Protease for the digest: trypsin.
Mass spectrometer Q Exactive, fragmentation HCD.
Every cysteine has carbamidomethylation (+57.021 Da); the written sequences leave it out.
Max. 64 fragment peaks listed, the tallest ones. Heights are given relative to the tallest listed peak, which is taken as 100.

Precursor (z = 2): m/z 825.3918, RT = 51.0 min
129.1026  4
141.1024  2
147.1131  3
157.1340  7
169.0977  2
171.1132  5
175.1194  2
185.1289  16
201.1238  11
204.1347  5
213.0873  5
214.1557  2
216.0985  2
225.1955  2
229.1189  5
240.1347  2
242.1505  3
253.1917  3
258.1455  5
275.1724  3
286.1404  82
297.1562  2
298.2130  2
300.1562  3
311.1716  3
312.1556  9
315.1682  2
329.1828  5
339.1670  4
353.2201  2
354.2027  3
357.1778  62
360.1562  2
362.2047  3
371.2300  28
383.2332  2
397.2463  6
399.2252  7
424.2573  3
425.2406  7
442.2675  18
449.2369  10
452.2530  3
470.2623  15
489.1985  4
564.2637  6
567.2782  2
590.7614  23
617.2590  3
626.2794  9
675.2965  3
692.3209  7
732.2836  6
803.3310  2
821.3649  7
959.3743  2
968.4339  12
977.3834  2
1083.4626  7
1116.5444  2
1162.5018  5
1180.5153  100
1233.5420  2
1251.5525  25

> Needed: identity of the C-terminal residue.
Residue: lysine (K).

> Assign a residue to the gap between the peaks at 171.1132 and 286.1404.
The gap is 115.0272, which matches aspartate (D), residue mass 115.0269.

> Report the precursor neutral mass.
1648.769 Da, where the mass equals 2 times (m/z − 1.00728).

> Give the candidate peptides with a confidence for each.
LGDIAPDFEQDSSAGK
Confidence in the match: firm, 99%
Lower-ranked matches: -

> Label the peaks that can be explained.
147.11 (y1), 204.13 (y2), 275.17 (y3), 362.20 (y4), 449.24 (y5), 564.26 (y6), 692.32 (y7), 821.36 (y8), 968.43 (y9), 1083.46 (y10), 1180.52 (y11), 590.76 (y11²⁺), 1251.55 (y12), 626.28 (y12²⁺), 171.11 (b2), 286.14 (b3), 399.23 (b4), 470.26 (b5), 129.10 (y1-H2O), 675.30 (y7-NH3), 1162.50 (y11-H2O), 1233.54 (y12-H2O), 452.25 (b5-H2O), 258.15 (a3), 371.23 (a4), 442.27 (a5), 141.10 (AP-CO internal), 157.13 (IA-CO internal), 169.10 (AP internal), 185.13 (IA internal), 201.12 (DI-CO internal), 213.09 (PD internal), 216.10 (SAG internal), 229.12 (DI internal), 300.16 (DIA internal), 357.18 (GDIA internal), 360.16 (PDF internal), 489.20 (PDFE internal), 617.26 (PDFEQ internal), 732.28 (PDFEQD internal)

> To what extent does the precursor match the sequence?
Calculated m/z 825.3863 implies an error of +6.7 ppm.